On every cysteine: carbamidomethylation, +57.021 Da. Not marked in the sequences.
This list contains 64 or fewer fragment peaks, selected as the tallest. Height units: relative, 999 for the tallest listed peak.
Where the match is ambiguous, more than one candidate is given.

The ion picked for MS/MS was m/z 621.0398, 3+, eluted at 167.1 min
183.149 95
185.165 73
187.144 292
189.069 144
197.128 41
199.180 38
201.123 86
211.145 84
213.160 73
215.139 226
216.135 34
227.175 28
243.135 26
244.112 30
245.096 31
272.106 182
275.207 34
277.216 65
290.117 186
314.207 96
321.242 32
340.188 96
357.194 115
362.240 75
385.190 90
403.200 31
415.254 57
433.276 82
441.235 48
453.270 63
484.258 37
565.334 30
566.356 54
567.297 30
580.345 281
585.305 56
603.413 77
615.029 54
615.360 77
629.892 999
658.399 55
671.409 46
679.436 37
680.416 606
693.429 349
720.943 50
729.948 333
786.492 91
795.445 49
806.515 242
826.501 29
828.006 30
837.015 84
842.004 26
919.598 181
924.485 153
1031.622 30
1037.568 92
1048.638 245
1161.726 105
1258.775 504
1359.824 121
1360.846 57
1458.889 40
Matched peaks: 275.207 is y2, 362.240 is y3, 433.276 is y4, 580.345 is y5, 693.429 is y6, 806.515 is y7, 919.598 is y8, 1048.638 is y9, 1161.726 is y10, 1258.775 is y11, 629.892 is y11(2+), 1359.824 is y12, 680.416 is y12(2+), 1458.889 is y13, 729.948 is y13(2+), 786.492 is y14(2+), 837.015 is y15(2+), 189.069 is b2, 290.117 is b3, 403.200 is b4, 1031.622 is y9-17, 671.409 is y12-18(2+), 720.943 is y13-18(2+), 828.006 is y15-18(2+), 272.106 is b3-18, 385.190 is b4-18, 484.258 is b5-18, 585.305 is b6-18, 795.445 is b8-18, 924.485 is b9-18, 1037.568 is b10-18, 615.029 is precursor-18(3+), 615.360 is precursor-17(3+), 183.149 is int(PL-28), 185.165 is int(LV-28), 187.144 is int(TL-28), 197.128 is int(TL-18), 199.180 is int(LL-28), 201.123 is int(VT), 211.145 is int(PL), 213.160 is int(LV), 215.139 is int(TL), 216.135 is int(SK), 227.175 is int(LL), 243.135 is int(LQ[Deamidated]), 314.207 is int(TLV), 340.188 is int(PLQ[Deamidated]), 415.254 is int(TLVT), 441.235 is int(TPLQ[Deamidated]), 453.270 is int(PLQ[Deamidated]L), 566.356 is int(PLQ[Deamidated]LL), 679.436 is int(PLQ[Deamidated]LLL)
Top candidate: GMTLVTPLQ[Deamidated]LLLFASKK
Match probability: 99%
PTMs: deamidation on Q9
Chemical formula: C87H149N19O23S
Backbone bonds with an ion: 14 of 16
Source protein: ATP-dependent RNA helicase A (DHX9, Q08211)
Protein positions: 1058-1074
Precursor neutral mass: 1860.098 Da
Residues the ladder does not order: G1-M2

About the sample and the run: The sample comes from Homo sapiens. Experimental condition: run type: fraction series; material: cell lysate tryptic digest; method: 2D SCX-RP UHPLC-MS/MS, long gradients; fraction: SCX 100 mM salt step. The digestion used trypsin. Frag. method: HCD.